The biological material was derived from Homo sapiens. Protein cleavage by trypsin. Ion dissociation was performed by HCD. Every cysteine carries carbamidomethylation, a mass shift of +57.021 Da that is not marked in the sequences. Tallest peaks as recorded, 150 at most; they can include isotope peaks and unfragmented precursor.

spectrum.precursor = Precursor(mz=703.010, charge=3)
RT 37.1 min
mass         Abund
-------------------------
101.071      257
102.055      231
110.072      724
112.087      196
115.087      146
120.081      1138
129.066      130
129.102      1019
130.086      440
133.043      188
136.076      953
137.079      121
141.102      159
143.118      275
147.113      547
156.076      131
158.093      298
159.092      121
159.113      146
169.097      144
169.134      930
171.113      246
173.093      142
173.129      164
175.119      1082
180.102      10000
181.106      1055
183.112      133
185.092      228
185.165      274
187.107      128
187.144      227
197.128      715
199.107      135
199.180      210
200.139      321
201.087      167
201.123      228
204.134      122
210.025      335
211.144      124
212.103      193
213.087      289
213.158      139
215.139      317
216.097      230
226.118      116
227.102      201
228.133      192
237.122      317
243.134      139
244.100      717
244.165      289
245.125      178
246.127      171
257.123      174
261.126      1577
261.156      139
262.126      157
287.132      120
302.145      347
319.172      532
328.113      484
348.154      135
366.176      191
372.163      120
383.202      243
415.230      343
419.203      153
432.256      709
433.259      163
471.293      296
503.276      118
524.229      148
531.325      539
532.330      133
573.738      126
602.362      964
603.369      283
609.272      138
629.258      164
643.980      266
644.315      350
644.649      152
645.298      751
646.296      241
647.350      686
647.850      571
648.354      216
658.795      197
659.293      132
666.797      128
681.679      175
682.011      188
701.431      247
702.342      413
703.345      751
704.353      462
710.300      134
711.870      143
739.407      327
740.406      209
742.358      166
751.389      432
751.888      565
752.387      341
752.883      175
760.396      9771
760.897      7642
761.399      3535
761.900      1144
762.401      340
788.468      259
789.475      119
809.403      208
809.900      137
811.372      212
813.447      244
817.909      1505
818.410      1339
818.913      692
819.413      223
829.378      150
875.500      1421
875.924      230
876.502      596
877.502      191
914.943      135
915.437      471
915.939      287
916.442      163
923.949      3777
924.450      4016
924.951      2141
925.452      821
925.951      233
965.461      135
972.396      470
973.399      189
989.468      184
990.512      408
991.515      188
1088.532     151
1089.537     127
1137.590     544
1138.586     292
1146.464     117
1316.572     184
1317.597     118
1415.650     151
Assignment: IM[+15.9949]PDDPERFDSSVAVLGSR, 99%
Modifications: oxidation on M2
Cleavages seen: 14 of 18
From protein: E3 ubiquitin-protein ligase TRIM69 (TRIM69, Q86WT6)
Stretches of unproven order: I1-M2, P3-D4, S12-V13, G17-S18
Fragment annotation:
760.396,y14++
760.897,y14++ M+1
924.450,y17++ M+1
923.949,y17++
761.399,y14++ M+2
924.951,y17++ M+2
261.126,b2
817.909,y15++
875.500,y9
818.410,y15++ M+1
761.900,y14++ M+3
120.081,imm F
175.119,y1
602.362,y6
925.452,y17++ M+3
645.298,int. PERFD
197.128,b2-CH4SO
432.256,y4
818.913,y15++ M+2
647.350,y12++
876.502,y9 M+1
647.850,y12++ M+1
751.888,y14-NH3++
1137.590,y11
531.325,y5
319.172,y3
328.113,int. PDD
915.437,y17-NH3++
751.389,y14-H2O++
990.512,y10
302.145,y3-NH3
415.230,y4-NH3
752.387,y14-NH3++ M+1
158.093,y1-NH3
1138.586,y11 M+1
213.087,int. PD
915.939,y17-NH3++ M+1
603.369,y6 M+1
143.118,int. VA-CO
185.165,int. VL-CO
788.468,y8
171.113,int. VA
383.202,int. PER
646.296,int. PERFD M+1
102.055,imm E
185.092,int. PD-CO
819.413,y15++ M+3
648.354,y12++ M+2
809.403,y15-NH3++
227.102,int. PE
112.087,imm R-NH3
877.502,y9 M+2
991.515,y10 M+1
682.011,parent-CH4SO+++ M+1
245.125,y2-NH3
681.679,parent-CH4SO+++
752.883,y14-NH3++ M+2
433.259,y4 M+1
916.442,y17-NH3++ M+2
419.203,int. RFD
829.378,b15-H2O++
159.113,int. SV-CO
169.097,int. SV-H2O
711.870,y13++
213.158,int. VL
809.900,y15-NH3++ M+1
199.107,int. PE-CO
914.943,y17-H2O++
532.330,y5 M+1
187.107,int. SV
789.475,y8 M+1